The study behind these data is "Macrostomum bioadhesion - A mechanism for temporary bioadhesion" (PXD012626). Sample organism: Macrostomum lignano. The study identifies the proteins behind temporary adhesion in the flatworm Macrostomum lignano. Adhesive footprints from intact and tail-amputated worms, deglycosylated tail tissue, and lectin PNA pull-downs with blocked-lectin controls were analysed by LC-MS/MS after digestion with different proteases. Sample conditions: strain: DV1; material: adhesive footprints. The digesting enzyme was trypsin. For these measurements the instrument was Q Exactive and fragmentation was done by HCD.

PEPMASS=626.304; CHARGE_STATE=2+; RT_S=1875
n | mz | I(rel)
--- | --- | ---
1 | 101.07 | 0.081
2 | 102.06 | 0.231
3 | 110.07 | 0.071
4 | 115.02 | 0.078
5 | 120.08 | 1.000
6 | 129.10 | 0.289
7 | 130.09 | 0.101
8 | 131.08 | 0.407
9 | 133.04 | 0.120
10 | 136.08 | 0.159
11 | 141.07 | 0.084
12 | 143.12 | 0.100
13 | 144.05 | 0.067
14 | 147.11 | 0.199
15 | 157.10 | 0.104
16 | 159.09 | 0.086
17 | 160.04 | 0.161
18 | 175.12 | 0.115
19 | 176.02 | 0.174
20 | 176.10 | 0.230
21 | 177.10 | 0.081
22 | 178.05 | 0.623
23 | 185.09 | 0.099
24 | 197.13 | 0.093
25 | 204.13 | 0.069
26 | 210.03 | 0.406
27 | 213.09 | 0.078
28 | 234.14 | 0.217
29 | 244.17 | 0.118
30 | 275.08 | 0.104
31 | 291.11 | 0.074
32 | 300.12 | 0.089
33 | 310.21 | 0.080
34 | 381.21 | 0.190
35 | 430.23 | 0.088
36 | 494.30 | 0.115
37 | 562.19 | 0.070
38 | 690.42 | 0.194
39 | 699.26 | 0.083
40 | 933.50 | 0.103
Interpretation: [Carbamidomethyl]-TC[Carbamidomethyl]NEPVLFSK
Posterior probability: 90%
Modifications: carbamidomethylation on the N-terminus and carbamidomethylation on C2; Elemental formula: C54H86N14O18S; Monoisotopic mass: 1250.5965 Da; Bonds covered: 6 of 9; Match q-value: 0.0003; Neutral mass: 1250.593 Da; Order not shown by the fragments: T1-C2, N3-E4, P5-V6
Peak labels:
immonium E: 102.06
immonium F: 120.08
y1-18: 129.10
y1-17: 130.09
a1: 131.08
immonium C(cam): 133.04
y1: 147.11
y2: 234.14
a2: 291.11
int(PVL): 310.21
y3: 381.21
y4: 494.30
b4: 562.19
y6: 690.42
y8: 933.50